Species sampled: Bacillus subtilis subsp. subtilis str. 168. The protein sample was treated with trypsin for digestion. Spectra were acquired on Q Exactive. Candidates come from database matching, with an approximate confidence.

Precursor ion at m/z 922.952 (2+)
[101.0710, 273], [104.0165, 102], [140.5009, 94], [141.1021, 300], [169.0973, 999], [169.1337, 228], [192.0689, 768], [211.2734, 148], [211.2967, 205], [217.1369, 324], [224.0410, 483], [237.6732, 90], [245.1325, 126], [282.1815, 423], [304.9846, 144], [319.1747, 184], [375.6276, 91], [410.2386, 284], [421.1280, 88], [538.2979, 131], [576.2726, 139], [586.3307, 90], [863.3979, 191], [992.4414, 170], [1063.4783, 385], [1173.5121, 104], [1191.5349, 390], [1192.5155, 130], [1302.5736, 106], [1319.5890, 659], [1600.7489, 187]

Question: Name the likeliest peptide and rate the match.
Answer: LMPALQQAETWQESGR
Chance of being right: 0.99

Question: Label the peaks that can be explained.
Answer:
Q immonium: 101.0710
a2: 217.1369
b2: 245.1325
internal PAL: 282.1815
y3: 319.1747
internal PALQ: 410.2386
internal PALQQ: 538.2979
y5: 576.2726
y7: 863.3979
y8: 992.4414
y9: 1063.4783
y10: 1191.5349
y11-NH3: 1302.5736
y11: 1319.5890

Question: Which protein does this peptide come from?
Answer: Proline--tRNA ligase (proS, O31755), residues 70 to 85.